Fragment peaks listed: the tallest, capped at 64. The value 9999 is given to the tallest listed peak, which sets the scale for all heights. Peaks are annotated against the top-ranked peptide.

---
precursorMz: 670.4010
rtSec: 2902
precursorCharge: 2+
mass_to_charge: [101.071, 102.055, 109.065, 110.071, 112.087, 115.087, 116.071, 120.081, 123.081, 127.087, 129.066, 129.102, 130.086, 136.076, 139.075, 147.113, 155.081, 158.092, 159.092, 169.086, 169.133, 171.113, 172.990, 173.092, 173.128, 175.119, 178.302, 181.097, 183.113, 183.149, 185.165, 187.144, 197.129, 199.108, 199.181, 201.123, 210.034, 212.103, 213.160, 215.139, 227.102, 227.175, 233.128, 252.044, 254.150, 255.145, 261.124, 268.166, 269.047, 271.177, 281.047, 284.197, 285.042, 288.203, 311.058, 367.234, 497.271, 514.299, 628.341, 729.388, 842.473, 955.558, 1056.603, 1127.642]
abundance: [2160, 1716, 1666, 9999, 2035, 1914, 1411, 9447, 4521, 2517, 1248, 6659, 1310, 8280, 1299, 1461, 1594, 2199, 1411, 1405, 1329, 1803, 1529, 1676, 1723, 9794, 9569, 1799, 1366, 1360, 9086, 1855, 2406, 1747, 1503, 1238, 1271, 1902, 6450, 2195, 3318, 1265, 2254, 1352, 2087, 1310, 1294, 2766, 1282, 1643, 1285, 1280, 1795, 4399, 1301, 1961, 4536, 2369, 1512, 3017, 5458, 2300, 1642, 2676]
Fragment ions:
175.119  y1
288.203  y2
514.299  y4
628.341  y5
729.388  y6
842.473  y7
955.558  y8
1056.603  y9
1127.642  y10
213.160  b2
284.197  b3
158.092  y1-NH3
271.177  y2-NH3
497.271  y4-NH3
367.234  b4-H2O
185.165  a2
102.055  immonium E
112.087  immonium R-NH3
ID: IVATILTNPELR [high]
Theoretical neutral mass: 1338.7871 Da
Precursor mass error: +0.3 ppm
Protein: Aspartate aminotransferase (O3P69_007317, A0AAW0V3Y0)
Residues: 441-452
Species: Scylla paramamosain
Precursor neutral mass: 1338.787 Da
Residues the ladder does not order: I1-V2, P9-E10

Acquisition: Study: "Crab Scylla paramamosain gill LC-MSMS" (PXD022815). This sample is of Scylla paramamosain origin. Digestion protease: trypsin. The mass spectrometer used was Orbitrap Fusion Lumos, with HCD as the fragmentation method.